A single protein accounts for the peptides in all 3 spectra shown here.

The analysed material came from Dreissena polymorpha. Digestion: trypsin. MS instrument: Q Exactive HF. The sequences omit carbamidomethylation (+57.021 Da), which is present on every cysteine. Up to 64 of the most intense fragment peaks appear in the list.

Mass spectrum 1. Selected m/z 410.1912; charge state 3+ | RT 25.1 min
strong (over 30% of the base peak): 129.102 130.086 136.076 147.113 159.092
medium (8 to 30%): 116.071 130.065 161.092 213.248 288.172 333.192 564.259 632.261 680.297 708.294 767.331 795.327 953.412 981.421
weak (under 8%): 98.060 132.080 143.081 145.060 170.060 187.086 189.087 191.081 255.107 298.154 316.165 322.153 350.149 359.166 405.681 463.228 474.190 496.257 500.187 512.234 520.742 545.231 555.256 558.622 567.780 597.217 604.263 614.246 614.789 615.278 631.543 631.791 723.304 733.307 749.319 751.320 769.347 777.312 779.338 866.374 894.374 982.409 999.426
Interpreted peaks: {"129.102": "y1-H2O", "130.086": "y1-NH3", "136.076": "Imm-Y", "147.113": "y1", "159.092": "Imm-W", "161.092": "a2", "189.087": "b2", "316.165": "y2-NH3", "322.153": "int(YW-CO)", "333.192": "y2", "350.149": "int(YW)", "359.166": "int(SDR)", "463.228": "y7++", "474.190": "int(SDRD)", "496.257": "y3", "512.234": "y8-NH3++", "520.742": "y8++", "555.256": "y9-H2O++", "564.259": "y9++", "614.246": "b6-H2O", "632.261": "b6", "733.307": "b7", "769.347": "y6"}
Peptide call: TSDRDGTYWK
Probability correct: 99%
Next best: -

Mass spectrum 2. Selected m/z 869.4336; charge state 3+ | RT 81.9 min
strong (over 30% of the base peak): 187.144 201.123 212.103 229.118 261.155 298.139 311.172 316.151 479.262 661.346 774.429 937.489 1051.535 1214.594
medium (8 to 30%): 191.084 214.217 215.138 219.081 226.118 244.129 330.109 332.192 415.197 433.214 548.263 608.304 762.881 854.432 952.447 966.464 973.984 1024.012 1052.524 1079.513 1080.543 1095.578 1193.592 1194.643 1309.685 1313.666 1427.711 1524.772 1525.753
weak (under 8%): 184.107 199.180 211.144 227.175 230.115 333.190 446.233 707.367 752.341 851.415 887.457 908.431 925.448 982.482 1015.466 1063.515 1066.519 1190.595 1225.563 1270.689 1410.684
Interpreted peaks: {"201.123": "a2", "229.118": "b2", "244.129": "y2-NH3", "261.155": "y2", "298.139": "b3-H2O", "316.151": "b3", "332.192": "y3", "479.262": "y4", "608.304": "y5", "707.367": "y6", "851.415": "y15-NH3++", "854.432": "y7", "908.431": "y16-NH3++", "982.482": "y8", "1024.012": "y18++", "1080.543": "y19++", "1095.578": "y9", "1194.643": "y10", "1309.685": "y11"}
Peptide call: VESMLTLNSANHDVLQFVEFANK
Probability correct: 99%
Next best: -
Likely interfering peptide: TLPNVYNYLINCVR/2 at m/z 869.95, with b2 215.138, y4 548.263, y5 661.346, y6 774.429, y7 937.489, y8 1051.535, y9 1214.594, y10 1313.666, y11 1427.711

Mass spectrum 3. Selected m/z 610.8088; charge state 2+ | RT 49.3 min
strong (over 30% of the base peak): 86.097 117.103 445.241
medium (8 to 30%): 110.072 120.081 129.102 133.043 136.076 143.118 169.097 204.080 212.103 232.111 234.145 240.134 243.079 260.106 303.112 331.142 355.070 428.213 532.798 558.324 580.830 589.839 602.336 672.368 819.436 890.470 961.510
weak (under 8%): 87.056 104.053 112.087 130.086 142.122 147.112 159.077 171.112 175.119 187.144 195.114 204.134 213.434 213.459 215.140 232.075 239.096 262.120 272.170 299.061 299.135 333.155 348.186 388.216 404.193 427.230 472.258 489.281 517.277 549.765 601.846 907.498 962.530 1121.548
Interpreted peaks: {"86.097": "Imm-L/I", "87.056": "Imm-N", "120.081": "Imm-F", "129.102": "y1-H2O", "130.086": "y1-NH3", "133.043": "Imm-C(cam)", "147.112": "y1", "204.080": "int(CA-CO)", "212.103": "int(PN)", "232.075": "int(CA)", "232.111": "a2", "234.145": "y2", "260.106": "b2", "262.120": "int(FN)", "299.135": "int(PNS)", "303.112": "int(CAA)", "331.142": "b3", "333.155": "int(AFN)", "348.186": "y3", "404.193": "int(AAFN)", "427.230": "y4-H2O", "428.213": "y4-NH3", "445.241": "y4", "472.258": "y9-H2O++", "558.324": "y5", "672.368": "y6", "819.436": "y7", "890.470": "y8", "961.510": "y9", "1121.548": "y10"}
Peptide call: VCAAFNIPNSK
Probability correct: 99%
Next best: -

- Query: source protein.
  Alpha-macroglobulin receptor-binding domain-containing protein (DPMN_108714, A0A9D4K9B6).

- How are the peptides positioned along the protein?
  TSDRDGTYWK (36-45), VESMLTLNSANHDVLQFVEFANK (131-153), VCAAFNIPNSK (204-214).

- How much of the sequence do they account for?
  44 of 332 residues, which is 13%.